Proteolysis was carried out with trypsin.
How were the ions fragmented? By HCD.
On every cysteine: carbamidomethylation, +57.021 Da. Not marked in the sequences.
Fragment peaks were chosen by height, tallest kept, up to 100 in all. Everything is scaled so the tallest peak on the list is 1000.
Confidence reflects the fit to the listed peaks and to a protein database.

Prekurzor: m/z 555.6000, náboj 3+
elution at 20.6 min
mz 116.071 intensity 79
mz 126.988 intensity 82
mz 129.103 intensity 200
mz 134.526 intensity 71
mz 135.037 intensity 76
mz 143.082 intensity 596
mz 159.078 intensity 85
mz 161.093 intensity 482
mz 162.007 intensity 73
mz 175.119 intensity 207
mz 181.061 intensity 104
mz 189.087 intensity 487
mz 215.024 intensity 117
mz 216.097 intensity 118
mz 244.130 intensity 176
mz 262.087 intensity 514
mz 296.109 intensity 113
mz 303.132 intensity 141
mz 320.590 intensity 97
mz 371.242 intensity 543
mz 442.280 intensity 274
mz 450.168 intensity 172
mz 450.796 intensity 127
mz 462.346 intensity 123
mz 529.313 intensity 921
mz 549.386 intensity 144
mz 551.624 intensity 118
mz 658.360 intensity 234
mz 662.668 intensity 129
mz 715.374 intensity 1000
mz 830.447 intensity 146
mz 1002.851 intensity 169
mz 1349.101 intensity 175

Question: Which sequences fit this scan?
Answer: STNM[Oxidation]ASVDKGESAPVR
Conf.: fairly high, 90%

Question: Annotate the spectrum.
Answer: y1 (175.119) | y3 (371.242) | y4 (442.280) | y5 (529.313) | y6 (658.360) | y7 (715.374) | b2 (189.087) | b3 (303.132) | b4 (450.168) | a2 (161.093) | int AS (159.078) | int TN (216.097) | int DK (244.130) | int NM[Oxidation] (262.087)

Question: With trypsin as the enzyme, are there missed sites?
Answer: Cleavage was missed after K9, for a total of 1.